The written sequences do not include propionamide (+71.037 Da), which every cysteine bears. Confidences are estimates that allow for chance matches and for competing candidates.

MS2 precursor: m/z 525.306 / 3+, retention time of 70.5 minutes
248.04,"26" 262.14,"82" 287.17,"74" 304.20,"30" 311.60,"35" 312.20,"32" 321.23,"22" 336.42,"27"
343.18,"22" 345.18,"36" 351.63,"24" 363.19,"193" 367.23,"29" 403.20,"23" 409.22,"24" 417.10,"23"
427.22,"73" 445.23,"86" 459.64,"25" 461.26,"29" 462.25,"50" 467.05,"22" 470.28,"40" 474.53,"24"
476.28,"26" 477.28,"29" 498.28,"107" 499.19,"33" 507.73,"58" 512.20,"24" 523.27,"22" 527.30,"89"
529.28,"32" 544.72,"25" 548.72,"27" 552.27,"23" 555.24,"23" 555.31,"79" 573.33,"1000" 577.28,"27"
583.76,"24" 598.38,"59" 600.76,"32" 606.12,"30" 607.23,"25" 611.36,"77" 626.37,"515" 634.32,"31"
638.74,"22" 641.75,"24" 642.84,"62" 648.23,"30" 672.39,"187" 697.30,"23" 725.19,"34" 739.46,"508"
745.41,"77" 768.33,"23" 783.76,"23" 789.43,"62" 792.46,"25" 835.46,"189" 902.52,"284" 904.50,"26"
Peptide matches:
  KPLMGVIYVPLTDK (99%)
Modified residues: none
Elemental formula: C74H124N16O19S
Share of listed intensity explained: 72%
Cleavages seen: 9 of 13
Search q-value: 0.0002
Species: Homo sapiens
Specificity: one end was not made by the enzyme
Fragment assignments:
248.04,"26"(?) 262.14,"82"(y(2)) 287.17,"74"(y(5)++) 304.20,"30"(?) 311.60,"35"(?) 312.20,"32"(?) 321.23,"22"(b(3)-H2O) 336.42,"27"(?)
343.18,"22"(?) 345.18,"36"(y(3)-H2O) 351.63,"24"(?) 363.19,"193"(y(3)) 367.23,"29"(?) 403.20,"23"(?) 409.22,"24"(?) 417.10,"23"(?)
427.22,"73"(PLTD internal) 445.23,"86"(?) 459.64,"25"(?) 461.26,"29"(?) 462.25,"50"(?) 467.05,"22"(?) 470.28,"40"(b(4)) 474.53,"24"(?)
476.28,"26"(y(4)) 477.28,"29"(?) 498.28,"107"(PLMGV internal) 499.19,"33"(?) 507.73,"58"(?) 512.20,"24"(?) 523.27,"22"(?) 527.30,"89"(b(5))
529.28,"32"(?) 544.72,"25"(?) 548.72,"27"(?) 552.27,"23"(?) 555.24,"23"(?) 555.31,"79"(y(5)-H2O) 573.33,"1000"(y(5)) 577.28,"27"(?)
583.76,"24"(?) 598.38,"59"(a(6)) 600.76,"32"(?) 606.12,"30"(?) 607.23,"25"(?) 611.36,"77"(PLMGVI internal) 626.37,"515"(b(6)) 634.32,"31"(?)
638.74,"22"(?) 641.75,"24"(?) 642.84,"62"(?) 648.23,"30"(?) 672.39,"187"(y(6)) 697.30,"23"(?) 725.19,"34"(?) 739.46,"508"(b(7))
745.41,"77"(?) 768.33,"23"(?) 783.76,"23"(?) 789.43,"62"(?) 792.46,"25"(?) 835.46,"189"(y(7)) 902.52,"284"(b(8)) 904.50,"26"(?)

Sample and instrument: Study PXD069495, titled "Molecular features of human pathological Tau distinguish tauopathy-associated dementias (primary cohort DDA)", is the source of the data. Sample: Homo sapiens. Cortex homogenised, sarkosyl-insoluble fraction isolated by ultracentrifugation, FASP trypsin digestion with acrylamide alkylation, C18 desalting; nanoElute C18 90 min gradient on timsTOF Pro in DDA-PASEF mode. Sample conditions: material: cerebral cortex; clinical group: chronic traumatic encephalopathy; extract: sarkosyl-insoluble fraction. The peptides result from digestion with trypsin. What were the spectra measured on? timsTOF Pro.